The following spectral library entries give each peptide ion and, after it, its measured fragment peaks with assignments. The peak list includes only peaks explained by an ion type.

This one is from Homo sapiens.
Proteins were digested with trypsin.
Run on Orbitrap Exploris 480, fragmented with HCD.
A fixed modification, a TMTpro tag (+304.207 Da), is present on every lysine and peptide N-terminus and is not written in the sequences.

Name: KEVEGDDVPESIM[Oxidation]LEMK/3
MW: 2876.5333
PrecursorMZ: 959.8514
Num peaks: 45
169.134 6 internal VP-28
173.128 4 internal SI-28
197.129 4 internal VP
199.108 11 internal PE-28
201.123 5 internal SI
217.082 4 internal ES
227.103 27 internal PE
261.127 10 internal IM[Oxidation]
296.124 17 internal PES-18
305.215 29 cleaved tag
314.135 27 internal PES
326.171 4 internal VPE
369.262 4 b1(2+)
390.170 4 internal M[Oxidation]LE
427.219 4 internal PESI
433.783 10 b2(2+)
451.320 48 y1
483.317 6 b3(2+)
547.840 8 b4(2+)
574.256 5 internal PESIM[Oxidation]
582.361 35 y2
633.862 12 b6(2+)
691.377 100 b7(2+)
693.394 6 y3-18
711.402 37 y3
737.518 10 b1
740.910 33 b8(2+)
824.486 27 y4
853.960 8 b10(2+)
866.561 10 b2
888.466 13 b11-18(2+)
897.473 5 b11(2+)
907.524 31 y5-64
945.007 5 b12-18(2+)
965.627 4 b3
971.523 5 y5
1094.668 6 b4
1107.640 8 y7-64
1171.648 4 y7
1266.729 5 b6
1333.739 17 y9-64
1381.747 38 b7
1397.739 4 y9
1452.825 6 a8
1480.816 18 b8
Confidence in the match: 99%

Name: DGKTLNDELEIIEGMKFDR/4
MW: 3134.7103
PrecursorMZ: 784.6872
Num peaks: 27
112.087 7 imm(R-17)
120.081 72 imm(F)
158.092 9 y1-17
175.119 100 y1
305.215 41 cleaved tag
420.242 34 b1
437.215 8 y3
455.286 8 b3(2+)
505.812 7 b4(2+)
529.292 11 y6(2+)
562.352 13 b5(2+)
619.373 9 b6(2+)
676.886 24 b7(2+)
706.897 8 y9(2+)
741.408 39 b8(2+)
797.949 16 b9(2+)
862.471 34 b10(2+)
892.484 7 y12(2+)
919.007 7 b11(2+)
1040.547 7 y6-17
1057.579 28 y6
1186.621 27 y7
1299.706 31 y8
1412.780 22 y9
1541.833 20 y10
1654.916 7 y11
2013.026 8 y14
Confidence in the match: 99%

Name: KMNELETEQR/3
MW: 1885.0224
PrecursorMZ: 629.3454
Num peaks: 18
112.087 20 imm(R-17)
157.109 7 y1-18
158.093 23 y1-17
175.119 100 y1
286.151 21 y2-17
303.177 78 y2
305.214 55 cleaved tag
369.261 13 b1(2+)
491.803 9 b3(2+)
533.269 32 y4
556.325 19 b4(2+)
662.312 13 y5
677.388 6 b6(2+)
718.910 6 b7-18(2+)
775.395 22 y6
904.433 8 y7
1018.481 14 y8
1149.521 20 y9
Confidence in the match: 99%

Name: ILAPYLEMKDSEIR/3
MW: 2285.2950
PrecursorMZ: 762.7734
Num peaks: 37
112.087 5 imm(R-17)
136.076 25 imm(Y)
141.102 6 internal AP-28
158.093 10 y1-17
169.097 9 internal AP
175.119 75 y1
233.129 14 internal PY-28
261.124 12 internal PY
271.176 9 y2-17
288.203 60 y2
305.214 60 cleaved tag
374.208 7 internal PYL
390.304 53 a1
418.299 91 b1
503.248 5 internal PYLE
503.386 5 a2
504.278 100 y4
531.383 69 b2
574.422 6 a3
591.828 8 y7(2+)
602.276 5 y5-17
602.419 74 b3
619.304 13 y5
842.948 17 y11(2+)
862.536 14 b5
878.466 9 y12(2+)
935.001 5 y13(2+)
1051.606 10 y6
1182.644 16 y7
1311.693 12 y8
1424.775 9 y9
1587.835 8 y10
1666.872 5 y11-18
1667.871 8 y11-17
1684.890 61 y11
1755.924 18 y12
1869.008 13 y13
Confidence in the match: 99%